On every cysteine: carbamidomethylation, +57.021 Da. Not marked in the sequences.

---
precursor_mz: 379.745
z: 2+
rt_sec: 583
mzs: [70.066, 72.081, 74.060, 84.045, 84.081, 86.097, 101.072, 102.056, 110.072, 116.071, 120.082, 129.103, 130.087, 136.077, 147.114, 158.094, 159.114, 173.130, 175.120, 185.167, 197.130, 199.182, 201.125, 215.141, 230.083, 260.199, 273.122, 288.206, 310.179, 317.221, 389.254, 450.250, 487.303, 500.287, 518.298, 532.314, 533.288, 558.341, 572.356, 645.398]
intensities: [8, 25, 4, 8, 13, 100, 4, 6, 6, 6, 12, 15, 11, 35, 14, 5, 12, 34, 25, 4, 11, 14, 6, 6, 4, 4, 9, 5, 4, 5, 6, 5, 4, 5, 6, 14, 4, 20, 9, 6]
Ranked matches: {"IITNGLK": "99%"}
Modifications: none; Elemental formula: C34H63N9O10; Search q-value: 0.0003; Protein: Alpha-ketoglutarate-dependent sulfonate dioxygenase (JLP1, Q12358); Residues whose order the peaks leave open: T3-N4
Identified fragments:
74.060 imm(T)
84.081 imm(K-NH3)
86.097 imm(L/I)
129.103 y1-H2O
130.087 y1-NH3
147.114 y1
199.182 a2
260.199 y2
273.122 TNG internal
317.221 y3
532.314 y5
645.398 y6

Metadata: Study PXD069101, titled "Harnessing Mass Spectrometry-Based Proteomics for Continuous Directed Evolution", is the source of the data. The sample material stems from Saccharomyces cerevisiae. Proteins were digested with trypsin. These are HCD spectra.